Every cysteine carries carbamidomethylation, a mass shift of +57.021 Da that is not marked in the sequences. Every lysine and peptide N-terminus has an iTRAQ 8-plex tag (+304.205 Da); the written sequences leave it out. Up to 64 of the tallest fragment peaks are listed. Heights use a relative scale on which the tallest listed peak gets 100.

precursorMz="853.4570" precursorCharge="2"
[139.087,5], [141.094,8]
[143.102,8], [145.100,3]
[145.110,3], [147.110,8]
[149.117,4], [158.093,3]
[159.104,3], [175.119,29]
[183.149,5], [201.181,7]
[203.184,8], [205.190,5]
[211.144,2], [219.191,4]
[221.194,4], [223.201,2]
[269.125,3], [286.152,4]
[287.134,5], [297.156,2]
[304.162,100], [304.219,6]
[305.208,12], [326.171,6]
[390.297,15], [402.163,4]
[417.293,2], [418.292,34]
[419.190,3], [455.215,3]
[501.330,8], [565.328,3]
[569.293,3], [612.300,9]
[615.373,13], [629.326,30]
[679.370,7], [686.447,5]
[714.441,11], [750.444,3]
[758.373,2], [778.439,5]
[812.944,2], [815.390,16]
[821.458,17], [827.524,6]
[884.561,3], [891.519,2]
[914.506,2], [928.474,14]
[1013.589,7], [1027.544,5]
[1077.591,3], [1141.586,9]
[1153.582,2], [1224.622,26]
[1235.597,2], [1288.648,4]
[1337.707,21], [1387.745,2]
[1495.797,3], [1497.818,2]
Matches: {"IM[Oxidation]NVIGEPIDER": "very strong"}
PTMs: oxidation on M2
Elemental formula: C66[13C]7H124N19[15N]O24S
Precursor mass error: -1.7 ppm
Bonds covered: 10 of 11
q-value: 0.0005
Precursor neutral mass: 1704.899 Da
Order taken from the database: P8-I9
Explained peaks:
175.119,y1
304.162,y2
419.190,y3
629.326,y5
758.373,y6
815.390,y7
928.474,y8
1027.544,y9
1141.586,y10
418.292,b1
565.328,b2
679.370,b3
778.439,b4
891.519,b5
1077.591,b7
158.093,y1-NH3
286.152,y2-H2O
287.134,y2-NH3
402.163,y3-NH3
612.300,y5-NH3
1224.622,y11-CH4SO
615.373,b3-CH4SO
714.441,b4-CH4SO
1013.589,b7-CH4SO
390.297,a1
750.444,a4
821.458,precursor-CH4SO²⁺
183.149,internal PI-CO
211.144,internal PI
326.171,internal PID
455.215,internal EPID

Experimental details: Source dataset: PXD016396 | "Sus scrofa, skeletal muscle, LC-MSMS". Derived from Sus scrofa domesticus. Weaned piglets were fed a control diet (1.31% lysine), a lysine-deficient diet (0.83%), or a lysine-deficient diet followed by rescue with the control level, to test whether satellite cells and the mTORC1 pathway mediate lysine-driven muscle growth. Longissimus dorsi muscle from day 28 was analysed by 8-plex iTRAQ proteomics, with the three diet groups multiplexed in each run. Sample details: run type: fraction series; strain: Duroc x Landrace x Large White crossbred; material: longissimus dorsi skeletal muscle; multiplexed diets: control (1.31% lysine), lysine deficiency (0.83% lysine), lysine rescue, pooled reference; fraction: 10. Protein cleavage by trypsin. Fragmentation was carried out by HCD, with Orbitrap Fusion as the instrument.